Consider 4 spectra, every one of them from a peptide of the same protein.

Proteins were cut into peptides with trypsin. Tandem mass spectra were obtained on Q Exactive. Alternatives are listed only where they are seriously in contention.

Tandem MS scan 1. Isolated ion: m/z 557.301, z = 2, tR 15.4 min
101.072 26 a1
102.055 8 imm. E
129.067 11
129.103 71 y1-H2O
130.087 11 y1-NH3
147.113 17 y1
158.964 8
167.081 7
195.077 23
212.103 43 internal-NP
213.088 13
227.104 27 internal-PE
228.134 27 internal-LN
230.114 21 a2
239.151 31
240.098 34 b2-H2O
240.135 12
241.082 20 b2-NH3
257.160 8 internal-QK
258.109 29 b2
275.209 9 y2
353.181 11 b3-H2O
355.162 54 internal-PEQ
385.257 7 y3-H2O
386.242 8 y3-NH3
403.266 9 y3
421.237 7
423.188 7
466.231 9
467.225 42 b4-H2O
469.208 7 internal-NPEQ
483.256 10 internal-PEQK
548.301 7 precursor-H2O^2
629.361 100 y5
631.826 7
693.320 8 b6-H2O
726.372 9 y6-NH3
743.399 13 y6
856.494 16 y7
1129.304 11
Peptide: QELNPEQKK
Probability: 0.99

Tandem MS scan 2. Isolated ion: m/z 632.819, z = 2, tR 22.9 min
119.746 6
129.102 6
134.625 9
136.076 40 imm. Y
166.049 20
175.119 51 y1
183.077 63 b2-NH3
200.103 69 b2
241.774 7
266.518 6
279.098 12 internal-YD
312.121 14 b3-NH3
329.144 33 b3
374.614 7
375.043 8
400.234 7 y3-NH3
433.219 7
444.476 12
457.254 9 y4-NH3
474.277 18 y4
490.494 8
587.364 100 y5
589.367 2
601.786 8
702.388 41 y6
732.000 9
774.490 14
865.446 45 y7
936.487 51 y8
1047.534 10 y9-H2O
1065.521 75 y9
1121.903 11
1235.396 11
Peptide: AQEAYDIGNKR
Probability: 0.99

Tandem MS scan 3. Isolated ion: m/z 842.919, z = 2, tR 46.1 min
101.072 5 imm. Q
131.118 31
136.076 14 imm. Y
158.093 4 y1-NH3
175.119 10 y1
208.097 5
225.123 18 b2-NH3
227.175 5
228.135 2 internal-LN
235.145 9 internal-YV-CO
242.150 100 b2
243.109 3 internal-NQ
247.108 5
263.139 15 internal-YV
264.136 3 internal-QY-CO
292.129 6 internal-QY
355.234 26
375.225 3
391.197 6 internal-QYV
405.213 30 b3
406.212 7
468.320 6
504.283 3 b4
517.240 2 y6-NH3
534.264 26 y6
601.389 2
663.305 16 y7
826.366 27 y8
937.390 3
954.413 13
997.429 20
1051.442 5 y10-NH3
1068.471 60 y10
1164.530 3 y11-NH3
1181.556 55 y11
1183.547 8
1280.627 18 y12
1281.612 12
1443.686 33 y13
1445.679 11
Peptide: LQYVLNQYEGAGSSR
Probability: 0.99

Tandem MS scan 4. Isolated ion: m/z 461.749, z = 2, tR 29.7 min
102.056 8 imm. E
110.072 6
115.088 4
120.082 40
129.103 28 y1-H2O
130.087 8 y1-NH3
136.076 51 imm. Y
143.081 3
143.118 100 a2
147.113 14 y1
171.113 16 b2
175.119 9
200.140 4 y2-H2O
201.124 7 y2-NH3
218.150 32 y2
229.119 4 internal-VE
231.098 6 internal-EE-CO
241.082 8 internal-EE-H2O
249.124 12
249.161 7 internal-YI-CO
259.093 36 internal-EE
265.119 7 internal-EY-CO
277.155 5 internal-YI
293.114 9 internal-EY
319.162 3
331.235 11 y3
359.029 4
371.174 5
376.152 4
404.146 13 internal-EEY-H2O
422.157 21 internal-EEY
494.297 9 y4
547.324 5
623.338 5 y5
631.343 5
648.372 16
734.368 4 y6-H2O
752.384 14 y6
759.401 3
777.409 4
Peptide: AVEEYIAK
Probability: 0.99

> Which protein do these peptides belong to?
Uncharacterized protein (TPHV1_510029, A0A0B7GZA2, Treponema phagedenis).

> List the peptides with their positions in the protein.
AQEAYDIGNKR (42-52), LQYVLNQYEGAGSSR (96-110), AVEEYIAK (138-145), QELNPEQKK (191-199).

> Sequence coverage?
The peptides include 43 of the 229 residues of the protein (19%).